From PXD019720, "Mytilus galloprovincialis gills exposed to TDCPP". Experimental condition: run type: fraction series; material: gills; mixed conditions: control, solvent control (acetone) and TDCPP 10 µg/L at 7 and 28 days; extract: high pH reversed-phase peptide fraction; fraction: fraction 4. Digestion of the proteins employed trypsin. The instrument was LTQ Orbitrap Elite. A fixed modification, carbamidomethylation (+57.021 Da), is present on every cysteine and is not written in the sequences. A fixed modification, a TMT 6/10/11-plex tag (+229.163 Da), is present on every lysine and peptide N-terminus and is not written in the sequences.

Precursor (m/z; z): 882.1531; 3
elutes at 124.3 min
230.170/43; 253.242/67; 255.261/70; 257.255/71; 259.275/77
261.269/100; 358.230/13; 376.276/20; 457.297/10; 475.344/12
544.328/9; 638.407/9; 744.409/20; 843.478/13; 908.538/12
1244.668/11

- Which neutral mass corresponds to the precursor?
  2643.437 Da [(m/z − 1.00728) × 3].

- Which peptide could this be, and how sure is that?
  GAVSAEVYKEEDAAQYVK
ID confidence: high, 99%

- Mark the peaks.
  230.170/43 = whole tag; 253.242/67 = n/a; 255.261/70 = n/a; 257.255/71 = n/a; 259.275/77 = n/a
261.269/100 = n/a; 358.230/13 = b2; 376.276/20 = y1; 457.297/10 = b3; 475.344/12 = y2
544.328/9 = b4; 638.407/9 = y3; 744.409/20 = b6; 843.478/13 = b7; 908.538/12 = y6
1244.668/11 = n/a

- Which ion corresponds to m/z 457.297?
  m/z 457.297, ion b3, the first 3 residues (GAV), charge 1+.